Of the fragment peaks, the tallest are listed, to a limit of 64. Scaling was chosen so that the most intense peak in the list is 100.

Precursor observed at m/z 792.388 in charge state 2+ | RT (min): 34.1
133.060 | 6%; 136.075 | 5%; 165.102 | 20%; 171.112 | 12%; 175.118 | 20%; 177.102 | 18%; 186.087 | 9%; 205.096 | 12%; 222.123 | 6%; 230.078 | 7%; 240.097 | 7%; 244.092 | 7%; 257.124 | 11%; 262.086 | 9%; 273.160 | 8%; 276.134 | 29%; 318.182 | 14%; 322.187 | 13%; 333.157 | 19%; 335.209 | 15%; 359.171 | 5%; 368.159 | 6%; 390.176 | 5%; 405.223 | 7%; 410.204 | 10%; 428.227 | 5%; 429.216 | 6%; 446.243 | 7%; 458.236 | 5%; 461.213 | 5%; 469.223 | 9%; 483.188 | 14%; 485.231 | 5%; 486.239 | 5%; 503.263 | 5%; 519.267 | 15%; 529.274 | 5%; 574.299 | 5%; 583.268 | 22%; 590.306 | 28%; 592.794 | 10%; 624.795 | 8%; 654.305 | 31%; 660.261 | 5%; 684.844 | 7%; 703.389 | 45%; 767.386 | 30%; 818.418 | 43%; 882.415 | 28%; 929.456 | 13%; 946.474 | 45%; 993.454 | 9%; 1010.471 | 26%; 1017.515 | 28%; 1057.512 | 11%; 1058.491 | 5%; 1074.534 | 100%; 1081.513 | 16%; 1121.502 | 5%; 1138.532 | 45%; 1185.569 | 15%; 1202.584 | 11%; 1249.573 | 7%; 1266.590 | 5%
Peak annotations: 175.118: y1 +R | 322.187: y2 +F | 469.223: y3 +M[+15.9949] | 583.268: y4 +N | 654.305: y5 +A | 767.386: y6 +L | 882.415: y7 +D | 1010.471: y8 +Q | 1081.513: y9 +A | 1138.532: y10 +G | 1266.590: y11 +Q | 171.112: b2 +LG | 318.182: b3 +F | 446.243: b4 +Q | 503.263: b5 +G | 574.299: b6 +A | 405.223: y3-CH4SO | 519.267: y4-CH4SO | 590.306: y5-CH4SO | 703.389: y6-CH4SO | 818.418: y7-CH4SO | 946.474: y8-CH4SO | 993.454: y8-NH3 | 1017.515: y9-CH4SO | 1074.534: y10-CH4SO | 1121.502: y10-NH3 | 1249.573: y11-NH3 | 624.795: y11-H2O++ | 428.227: b4-H2O | 429.216: b4-NH3 | 486.239: b5-NH3 | 257.124: int. QGA | 333.157: int. GFQ | 390.176: int. GFQG
Candidates: {"LGFQGAQDLANM[+15.9949]FR": "99%"}
Modified residues: oxidation on M12
Elemental formula: C69H106N20O21S
Monoisotopic mass: 1582.7562 Da
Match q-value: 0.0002
Organism: Mus musculus
Order taken from the database: L1-G2

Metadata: The sample is from Mus musculus. Tissue lysed in RIPA buffer, acetone precipitated, reduced and alkylated, separated by SDS-PAGE, each lane cut into 15 slices and digested in-gel with trypsin; nanoLC-MS/MS on Orbitrap Fusion, 30 min C18 gradient, HCD, data-dependent label-free acquisition. The sample: material: cerebral cortex; treatment: naive (no nerve injury); fraction: 5. Protease: trypsin. Run on Orbitrap Fusion, fragmented with HCD.